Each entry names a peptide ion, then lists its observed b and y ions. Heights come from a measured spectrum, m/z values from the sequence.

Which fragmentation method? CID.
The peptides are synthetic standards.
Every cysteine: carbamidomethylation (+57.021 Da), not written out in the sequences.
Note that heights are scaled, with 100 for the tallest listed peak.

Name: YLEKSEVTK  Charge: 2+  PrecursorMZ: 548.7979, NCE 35
1) 248.160[13] [y2]
2) 277.155[25] [b2]
3) 282.155[1] [y5 2+]
4) 311.166[1] [b5 2+]
5) 346.203[2] [y6 2+]
6) 347.229[13] [y3]
7) 375.687[1] [b6 2+]
8) 406.197[10] [b3]
9) 410.724[12] [y7 2+]
10) 425.221[2] [b7 2+]
11) 467.266[25] [y8 2+]
12) 476.271[8] [y4]
13) 534.292[11] [b4]
14) 563.304[38] [y5]
15) 621.324[4] [b5]
16) 691.398[40] [y6]
17) 750.367[11] [b6]
18) 820.441[100] [y7]
19) 849.435[25] [b7]
20) 933.525[9] [y8]
21) 950.483[19] [b8]

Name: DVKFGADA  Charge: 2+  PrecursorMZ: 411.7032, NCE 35
1) 205.082[6] [y2]
2) 215.103[34] [b2]
3) 274.147[1] [b5 2+]
4) 276.119[1] [y3]
5) 309.666[1] [b6 2+]
6) 333.140[2] [y4]
7) 343.198[5] [b3]
8) 354.190[1] [y7 2+]
9) 367.179[11] [b7 2+]
10) 480.209[14] [y5]
11) 490.266[2] [b4]
12) 547.287[1] [b5]
13) 608.304[100] [y6]
14) 618.325[9] [b6]
15) 733.352[13] [b7]

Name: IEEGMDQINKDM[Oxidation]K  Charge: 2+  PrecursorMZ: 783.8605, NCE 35
1) 243.134[3] [b2]
2) 294.148[35] [y2]
3) 372.177[6] [b3]
4) 409.175[16] [y3]
5) 429.198[5] [b4]
6) 504.245[2] [y8 2+]
7) 537.270[11] [y4]
8) 560.238[6] [b5]
9) 579.777[2] [b10 2+]
10) 598.276[43] [y10 2+]
11) 637.290[15] [b11 2+]
12) 651.313[30] [y5]
13) 662.797[80] [y11 2+]
14) 675.265[26] [b6]
15) 710.808[10] [b12 2+]
16) 727.319[22] [y12 2+]
17) 764.397[12] [y6]
18) 803.324[4] [b7]
19) 892.456[34] [y7]
20) 916.408[13] [b8]
21) 1007.483[19] [y8]
22) 1030.451[7] [b9]
23) 1138.523[5] [y9]
24) 1158.546[8] [b10]
25) 1195.545[12] [y10]
26) 1273.573[100] [b11]
27) 1324.587[8] [y11]
28) 1420.608[10] [b12]
29) 1453.630[1] [y12]

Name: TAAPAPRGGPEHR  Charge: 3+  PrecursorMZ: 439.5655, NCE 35
1) 173.092[20] [b2]
2) 175.119[1] [y1]
3) 221.114[1] [y3 2+]
4) 244.129[19] [b3]
5) 269.640[1] [y4 2+]
6) 298.151[1] [y5 2+]
7) 312.178[2] [y2]
8) 333.190[1] [b7 2+]
9) 341.182[1] [b4]
10) 361.701[2] [b8 2+]
11) 390.212[1] [b9 2+]
12) 404.712[1] [y7 2+]
13) 412.219[1] [b5]
14) 453.239[2] [y8 2+]
15) 488.757[2] [y9 2+]
16) 503.259[1] [b11 2+]
17) 537.284[100] [y10 2+]
18) 571.789[1] [b12 2+]
19) 572.802[63] [y11 2+]
20) 595.295[1] [y5]
21) 608.321[5] [y12 2+]
22) 652.316[1] [y6]
23) 779.416[1] [b9]

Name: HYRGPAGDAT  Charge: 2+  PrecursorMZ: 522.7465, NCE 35
1) 191.103[1] [y2]
2) 301.130[6] [b2]
3) 306.130[1] [y3]
4) 306.156[1] [b5 2+]
5) 341.675[6] [b6 2+]
6) 370.185[2] [b7 2+]
7) 372.685[1] [y8 2+]
8) 427.699[100] [b8 2+]
9) 434.188[1] [y5]
10) 454.217[9] [y9 2+]
11) 457.231[3] [b3]
12) 463.217[78] [b9 2+]
13) 514.252[24] [b4]
14) 531.241[1] [y6]
15) 588.262[4] [y7]
16) 611.305[1] [b5]
17) 682.342[4] [b6]
18) 739.363[2] [b7]
19) 744.363[8] [y8]
20) 854.390[5] [b8]
21) 907.427[14] [y9]
22) 925.427[4] [b9]

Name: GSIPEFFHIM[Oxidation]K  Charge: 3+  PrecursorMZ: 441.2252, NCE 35
1) 145.061[1] [b2]
2) 147.113[1] [y1]
3) 147.578[1] [y2 2+]
4) 258.145[3] [b3]
5) 272.649[1] [y4 2+]
6) 294.148[1] [y2]
7) 346.183[1] [y5 2+]
8) 407.232[1] [y3]
9) 419.718[1] [y6 2+]
10) 458.222[1] [b8 2+]
11) 484.239[1] [y7 2+]
12) 484.240[1] [b5]
13) 514.764[1] [b9 2+]
14) 532.765[100] [y8 2+]
15) 544.291[1] [y4]
16) 588.281[1] [b10 2+]
17) 589.307[12] [y9 2+]
18) 631.309[1] [b6]
19) 691.360[1] [y5]
20) 778.377[1] [b7]
21) 838.428[1] [y6]
22) 967.471[1] [y7]

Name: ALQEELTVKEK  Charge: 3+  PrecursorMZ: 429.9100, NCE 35
1) 138.581[1] [y2 2+]
2) 147.113[2] [y1]
3) 185.128[88] [b2]
4) 202.629[1] [y3 2+]
5) 252.163[1] [y4 2+]
6) 276.155[3] [y2]
7) 302.687[10] [y5 2+]
8) 313.187[18] [b3]
9) 359.229[16] [y6 2+]
10) 423.750[2] [y7 2+]
11) 442.230[4] [b4]
12) 488.271[100] [y8 2+]
13) 503.319[6] [y4]
14) 506.787[1] [b9 2+]
15) 571.272[9] [b5]
16) 571.309[9] [b10 2+]
17) 604.366[6] [y5]
18) 608.843[32] [y10 2+]
19) 684.356[3] [b6]
20) 717.451[2] [y6]
21) 785.404[1] [b7]
22) 846.493[3] [y7]
23) 884.472[1] [b8]
24) 975.536[1] [y8]
25) 1012.567[1] [b9]